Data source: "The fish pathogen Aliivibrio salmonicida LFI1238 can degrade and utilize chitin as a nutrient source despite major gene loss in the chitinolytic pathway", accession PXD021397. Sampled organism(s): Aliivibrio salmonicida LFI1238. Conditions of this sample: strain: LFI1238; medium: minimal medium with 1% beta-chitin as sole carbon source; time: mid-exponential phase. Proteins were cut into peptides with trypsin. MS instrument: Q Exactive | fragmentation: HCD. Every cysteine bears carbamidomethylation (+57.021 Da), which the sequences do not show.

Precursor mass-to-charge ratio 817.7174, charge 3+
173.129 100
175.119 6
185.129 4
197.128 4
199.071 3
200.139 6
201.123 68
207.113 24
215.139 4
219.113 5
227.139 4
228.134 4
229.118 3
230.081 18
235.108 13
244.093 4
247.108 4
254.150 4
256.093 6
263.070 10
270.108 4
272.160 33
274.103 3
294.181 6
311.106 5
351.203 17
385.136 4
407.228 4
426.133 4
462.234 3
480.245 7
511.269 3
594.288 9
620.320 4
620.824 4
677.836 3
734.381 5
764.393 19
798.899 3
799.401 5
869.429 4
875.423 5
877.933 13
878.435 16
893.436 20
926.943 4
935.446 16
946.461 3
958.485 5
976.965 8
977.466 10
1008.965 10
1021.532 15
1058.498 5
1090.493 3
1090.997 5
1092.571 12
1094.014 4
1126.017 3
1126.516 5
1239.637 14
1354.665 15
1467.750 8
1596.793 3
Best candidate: SLAYM[+15.9949]DGTELDFAKEGLNEGFK [very strong]
Calculated mass: 2450.1312 Da
Precursor mass error: -0.3 ppm
Cleavages seen: 17 of 21
Protein: Iron-binding protein IscA (iscA, B6EGX7)
Organism: Aliivibrio salmonicida
Precursor neutral mass: 2450.130 Da
Order not fixed by the main ion series: S1-L2, G7-T8, G16-L17, F21-K22
Peaks accounted for: a2 = 173.129, internal LA = 185.129, internal AK = 200.139, b2 = 201.123, internal AY-CO = 207.113, internal FA = 219.113, internal LN = 228.134, internal LD = 229.118, internal AY = 235.108, internal NE = 244.093, b3-H2O = 254.150, internal DGT-H2O = 256.093, internal M[+15.9949]D = 263.070, b3 = 272.160, internal DGT = 274.103, y2 = 294.181, internal YM[+15.9949] = 311.106, y3 = 351.203, internal YM[+15.9949]D = 426.133, y4-H2O = 462.234, y4 = 480.245, y9^2+ = 511.269, y5 = 594.288, y11^2+ = 620.320, y11^2+ M+1 = 620.824, y12^2+ = 677.836, y13^2+ = 734.381, y7 = 764.393, y14^2+ = 798.899, y14^2+ M+1 = 799.401, y8-H2O = 875.423, y16^2+ = 877.933, y16^2+ M+1 = 878.435, y8 = 893.436, y17^2+ = 935.446, y18-CH4SO^2+ = 976.965, y18-CH4SO^2+ M+1 = 977.466, y18^2+ = 1008.965, y9 = 1021.532, y19-CH4SO^2+ = 1058.498, y19^2+ = 1090.493, y19^2+ M+1 = 1090.997, y10 = 1092.571, y20-CH4SO^2+ = 1094.014, y20^2+ = 1126.017, y20^2+ M+1 = 1126.516, y11 = 1239.637, y12 = 1354.665, y13 = 1467.750, y14 = 1596.793